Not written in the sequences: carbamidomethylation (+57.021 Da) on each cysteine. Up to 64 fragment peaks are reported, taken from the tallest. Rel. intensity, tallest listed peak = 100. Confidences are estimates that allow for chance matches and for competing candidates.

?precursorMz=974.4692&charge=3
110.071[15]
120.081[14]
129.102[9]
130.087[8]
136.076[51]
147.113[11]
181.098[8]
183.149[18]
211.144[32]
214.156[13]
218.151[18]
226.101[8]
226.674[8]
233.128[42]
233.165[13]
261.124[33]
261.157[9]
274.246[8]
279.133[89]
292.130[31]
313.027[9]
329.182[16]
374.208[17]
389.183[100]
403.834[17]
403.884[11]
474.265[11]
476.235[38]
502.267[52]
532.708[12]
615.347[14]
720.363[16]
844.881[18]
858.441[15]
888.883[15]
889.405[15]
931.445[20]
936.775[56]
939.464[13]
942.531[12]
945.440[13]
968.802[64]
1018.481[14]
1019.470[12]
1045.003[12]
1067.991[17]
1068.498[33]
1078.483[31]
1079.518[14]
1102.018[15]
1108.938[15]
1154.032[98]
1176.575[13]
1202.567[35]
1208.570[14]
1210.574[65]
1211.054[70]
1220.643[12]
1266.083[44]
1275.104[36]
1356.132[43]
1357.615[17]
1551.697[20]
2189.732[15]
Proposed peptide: IPYQIGDVFISHSQEETQEMLEEAK [99%]
Molecular formula: C128H197N31O45S | Precursor mass error: +2.0 ppm | Intensity explained: 59% | Bonds covered: 12 of 24 | Organism: Homo sapiens | Order not fixed by the main ion series: G6-V8, F9-S11, S13-E19, M20-L21
Fragment assignments:
110.071[15] "H immonium"
120.081[14] "F immonium"
129.102[9] "y1-18"
130.087[8] "y1-17"
136.076[51] "Y immonium"
147.113[11] "y1"
181.098[8] "unassigned"
183.149[18] "a2"
211.144[32] "b2"
214.156[13] "unassigned"
218.151[18] "y2"
226.101[8] "unassigned"
226.674[8] "unassigned"
233.128[42] "int. PY-28"
233.165[13] "unassigned"
261.124[33] "int. PY"
261.157[9] "unassigned"
274.246[8] "unassigned"
279.133[89] "unassigned"
292.130[31] "int. YQ"
313.027[9] "unassigned"
329.182[16] "y3-18"
374.208[17] "b3"
389.183[100] "int. PYQ"
403.834[17] "unassigned"
403.884[11] "unassigned"
474.265[11] "unassigned"
476.235[38] "y4"
502.267[52] "b4"
532.708[12] "unassigned"
615.347[14] "b5"
720.363[16] "y6"
844.881[18] "y14^2"
858.441[15] "unassigned"
888.883[15] "unassigned"
889.405[15] "unassigned"
931.445[20] "unassigned"
936.775[56] "y24^3"
939.464[13] "unassigned"
942.531[12] "unassigned"
945.440[13] "unassigned"
968.802[64] "precursor-17^3"
1018.481[14] "y17^2"
1019.470[12] "unassigned"
1045.003[12] "unassigned"
1067.991[17] "unassigned"
1068.498[33] "unassigned"
1078.483[31] "unassigned"
1079.518[14] "unassigned"
1102.018[15] "unassigned"
1108.938[15] "unassigned"
1154.032[98] "y20^2"
1176.575[13] "unassigned"
1202.567[35] "unassigned"
1208.570[14] "unassigned"
1210.574[65] "y21^2"
1211.054[70] "unassigned"
1220.643[12] "unassigned"
1266.083[44] "y22-17^2"
1275.104[36] "unassigned"
1356.132[43] "y23^2"
1357.615[17] "unassigned"
1551.697[20] "y13"
2189.732[15] "unassigned"

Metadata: Sample: Homo sapiens. Peptides were fragmented with HCD.